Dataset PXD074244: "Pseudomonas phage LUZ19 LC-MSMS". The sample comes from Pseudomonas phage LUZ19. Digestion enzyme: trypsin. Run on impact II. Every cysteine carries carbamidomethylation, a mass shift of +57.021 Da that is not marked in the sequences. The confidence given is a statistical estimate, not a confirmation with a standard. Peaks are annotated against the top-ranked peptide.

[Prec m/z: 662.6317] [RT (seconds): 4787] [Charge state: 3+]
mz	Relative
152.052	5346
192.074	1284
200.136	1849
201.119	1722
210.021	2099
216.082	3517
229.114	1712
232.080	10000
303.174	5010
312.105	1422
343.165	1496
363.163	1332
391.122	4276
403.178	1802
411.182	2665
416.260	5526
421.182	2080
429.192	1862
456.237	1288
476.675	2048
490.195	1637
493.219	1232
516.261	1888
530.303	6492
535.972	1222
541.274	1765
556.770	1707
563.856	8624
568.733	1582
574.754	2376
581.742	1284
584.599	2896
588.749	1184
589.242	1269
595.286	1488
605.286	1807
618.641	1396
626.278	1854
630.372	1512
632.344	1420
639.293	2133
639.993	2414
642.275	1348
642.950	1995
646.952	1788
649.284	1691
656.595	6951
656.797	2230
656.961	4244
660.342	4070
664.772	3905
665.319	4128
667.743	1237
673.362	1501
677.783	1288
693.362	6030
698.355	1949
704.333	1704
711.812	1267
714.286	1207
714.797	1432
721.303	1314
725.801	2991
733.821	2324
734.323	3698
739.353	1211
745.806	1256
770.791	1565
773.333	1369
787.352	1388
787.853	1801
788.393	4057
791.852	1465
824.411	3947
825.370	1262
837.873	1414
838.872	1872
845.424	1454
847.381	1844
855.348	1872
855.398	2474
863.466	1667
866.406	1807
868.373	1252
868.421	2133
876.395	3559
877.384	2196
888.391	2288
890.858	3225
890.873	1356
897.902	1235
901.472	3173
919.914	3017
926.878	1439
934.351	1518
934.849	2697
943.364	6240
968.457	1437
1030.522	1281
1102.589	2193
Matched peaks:
303.174: y(3)
403.178: b(3)-H2O
416.260: y(4)
421.182: b(3)
530.303: y(5)
584.599: y(14)³⁺
656.961: precursor-NH3³⁺
693.362: y(6)
733.821: y(12)²⁺
734.323: y(12)²⁺ iso1
824.411: y(7)
876.395: y(14)²⁺
919.914: y(15)²⁺
Candidate: FSWVLDTFQMYNIGAR plus a calcium ion in place of two protons (+37.947 Da), site not determined
Confidence in the match: high, 90%
Protein match: Major capsid protein (gp32, A9J7B7); Residues: 300-315